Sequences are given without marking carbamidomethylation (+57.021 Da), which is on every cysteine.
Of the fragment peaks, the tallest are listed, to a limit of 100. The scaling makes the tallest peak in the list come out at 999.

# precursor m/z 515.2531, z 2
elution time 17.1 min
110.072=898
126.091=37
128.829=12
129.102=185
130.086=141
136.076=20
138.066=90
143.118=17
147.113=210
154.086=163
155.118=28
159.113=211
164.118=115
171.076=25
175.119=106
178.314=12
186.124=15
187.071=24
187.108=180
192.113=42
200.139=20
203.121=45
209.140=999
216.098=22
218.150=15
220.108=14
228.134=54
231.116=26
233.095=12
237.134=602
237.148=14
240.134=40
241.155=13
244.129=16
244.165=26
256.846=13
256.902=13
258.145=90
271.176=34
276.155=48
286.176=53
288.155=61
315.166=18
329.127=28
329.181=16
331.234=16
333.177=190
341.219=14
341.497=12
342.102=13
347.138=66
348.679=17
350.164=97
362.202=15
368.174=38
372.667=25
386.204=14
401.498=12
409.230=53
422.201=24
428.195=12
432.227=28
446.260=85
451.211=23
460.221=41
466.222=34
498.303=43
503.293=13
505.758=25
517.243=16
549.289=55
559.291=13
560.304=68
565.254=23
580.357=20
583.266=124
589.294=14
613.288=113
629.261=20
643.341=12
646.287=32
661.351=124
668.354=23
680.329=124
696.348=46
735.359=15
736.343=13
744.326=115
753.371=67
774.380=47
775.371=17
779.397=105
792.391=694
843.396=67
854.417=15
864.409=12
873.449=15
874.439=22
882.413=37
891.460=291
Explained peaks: 175.119 is y1+ | 409.230 is y3+ | 613.288 is y5+ | 744.326 is y6+ | 372.667 is y6++ | 843.396 is y7+ | 422.201 is y7++ | 187.108 is b2+ | 286.176 is b3+ | 428.195 is b8++ | 549.289 is y5-CH4SO+ | 680.329 is y6-CH4SO+ | 779.397 is y7-CH4SO+ | 159.113 is a2+ | 110.072 is H immonium
Ranking:
* SVVMGM[Oxidation]PHR (0.90)
* SVVM[Oxidation]GMPHR (0.05)
Localization is not certain.
Share of listed intensity explained: 26% | Bonds covered: 5 of 8 | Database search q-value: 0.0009 | Protein: 2-oxoglutarate dehydrogenase, mitochondrial (A0A0F7SJU1) | Taxon: Phaffia rhodozyma | Residues whose order the peaks leave open: S1-V2, G5-M6, P7-H8
Looks chimeric with: HVMTNLGEK (2+, m/z 514.76): 147.113 is y1+ | 237.134 is b2+ | 276.155 is y2+ | 333.177 is y3+ | 368.174 is b3+ | 446.260 is y4+ | 560.304 is y5+ | 583.266 is b5+ | 661.351 is y6+ | 696.348 is b6+ | 753.371 is b7+ | 792.391 is y7+ | 882.413 is b8+ | 891.460 is y8+

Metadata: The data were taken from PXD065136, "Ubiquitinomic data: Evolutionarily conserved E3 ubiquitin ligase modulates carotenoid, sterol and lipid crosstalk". Source species: Phaffia rhodozyma. Digestion enzyme: trypsin. Fragmentation: HCD; instrument: Q Exactive HF-X.